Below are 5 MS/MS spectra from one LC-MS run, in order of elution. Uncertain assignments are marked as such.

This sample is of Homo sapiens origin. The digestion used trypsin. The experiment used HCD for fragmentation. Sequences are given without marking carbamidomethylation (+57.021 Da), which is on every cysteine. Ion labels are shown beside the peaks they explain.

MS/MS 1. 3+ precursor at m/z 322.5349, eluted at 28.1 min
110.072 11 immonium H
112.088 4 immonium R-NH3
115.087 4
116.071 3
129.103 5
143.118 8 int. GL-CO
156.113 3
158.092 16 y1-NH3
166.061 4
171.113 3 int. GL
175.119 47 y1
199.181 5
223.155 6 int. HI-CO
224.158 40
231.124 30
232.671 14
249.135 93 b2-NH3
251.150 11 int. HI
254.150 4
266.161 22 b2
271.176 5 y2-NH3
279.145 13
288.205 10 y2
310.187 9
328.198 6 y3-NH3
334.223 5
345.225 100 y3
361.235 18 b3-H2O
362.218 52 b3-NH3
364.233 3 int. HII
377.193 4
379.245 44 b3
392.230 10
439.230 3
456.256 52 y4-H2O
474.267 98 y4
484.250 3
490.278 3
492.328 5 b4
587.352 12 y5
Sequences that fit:
#1 KHIIEGLR: very high
Residues the ladder does not order: K1-H2

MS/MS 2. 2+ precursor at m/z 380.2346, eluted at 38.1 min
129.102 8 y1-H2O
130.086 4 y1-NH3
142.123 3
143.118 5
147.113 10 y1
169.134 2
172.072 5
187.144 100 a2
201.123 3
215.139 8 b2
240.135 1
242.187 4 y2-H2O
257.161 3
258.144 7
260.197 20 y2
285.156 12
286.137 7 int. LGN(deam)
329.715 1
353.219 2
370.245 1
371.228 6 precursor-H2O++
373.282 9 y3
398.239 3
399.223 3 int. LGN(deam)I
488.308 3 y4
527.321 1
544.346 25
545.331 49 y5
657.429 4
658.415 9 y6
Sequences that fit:
#1 TLGN(deam)ILK: moderate
#2 TLGN(deam)IIK: very low
The I/L forms fit the peaks equally well.

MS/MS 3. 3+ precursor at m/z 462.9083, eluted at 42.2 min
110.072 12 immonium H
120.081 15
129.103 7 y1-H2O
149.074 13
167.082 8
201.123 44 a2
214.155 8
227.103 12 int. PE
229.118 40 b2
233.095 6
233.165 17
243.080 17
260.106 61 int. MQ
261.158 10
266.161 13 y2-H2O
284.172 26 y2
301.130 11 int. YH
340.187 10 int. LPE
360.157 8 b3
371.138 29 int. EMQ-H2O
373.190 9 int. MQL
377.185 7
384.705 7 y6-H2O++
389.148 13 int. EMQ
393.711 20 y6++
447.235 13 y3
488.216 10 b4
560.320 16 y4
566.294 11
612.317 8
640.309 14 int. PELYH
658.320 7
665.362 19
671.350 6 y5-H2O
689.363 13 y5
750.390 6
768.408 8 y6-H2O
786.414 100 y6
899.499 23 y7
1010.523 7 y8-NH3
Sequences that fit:
#1 VEMQLPELYHK: very high
Residues the ladder does not order: V1-E2, H10-K11

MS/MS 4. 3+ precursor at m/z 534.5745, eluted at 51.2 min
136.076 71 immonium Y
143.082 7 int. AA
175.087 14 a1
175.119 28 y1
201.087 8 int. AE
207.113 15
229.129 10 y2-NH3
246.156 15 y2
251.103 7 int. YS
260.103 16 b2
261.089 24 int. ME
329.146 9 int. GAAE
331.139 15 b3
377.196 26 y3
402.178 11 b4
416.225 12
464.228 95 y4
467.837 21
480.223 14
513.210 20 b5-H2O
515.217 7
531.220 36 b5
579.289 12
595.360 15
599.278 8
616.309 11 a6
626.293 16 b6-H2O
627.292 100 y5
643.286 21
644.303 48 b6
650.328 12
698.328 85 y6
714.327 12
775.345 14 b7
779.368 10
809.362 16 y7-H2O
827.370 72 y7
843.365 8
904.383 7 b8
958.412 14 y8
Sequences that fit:
#1 W(ox)GAAEIMEAYSMAR: very high
Residues the ladder does not order: W1-G2

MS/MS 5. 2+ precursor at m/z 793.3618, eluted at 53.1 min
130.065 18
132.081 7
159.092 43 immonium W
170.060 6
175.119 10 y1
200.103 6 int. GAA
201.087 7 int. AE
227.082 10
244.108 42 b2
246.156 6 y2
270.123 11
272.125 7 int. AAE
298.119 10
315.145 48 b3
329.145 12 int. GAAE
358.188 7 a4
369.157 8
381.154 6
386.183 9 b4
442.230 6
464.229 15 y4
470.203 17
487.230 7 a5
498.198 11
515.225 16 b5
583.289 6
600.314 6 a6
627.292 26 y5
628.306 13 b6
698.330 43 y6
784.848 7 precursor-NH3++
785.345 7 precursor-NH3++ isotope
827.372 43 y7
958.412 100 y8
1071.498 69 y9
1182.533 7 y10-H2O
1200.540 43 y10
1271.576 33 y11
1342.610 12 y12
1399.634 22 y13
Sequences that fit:
#1 WGAAEIMEAYSMAR: very high
Residues the ladder does not order: S11-M12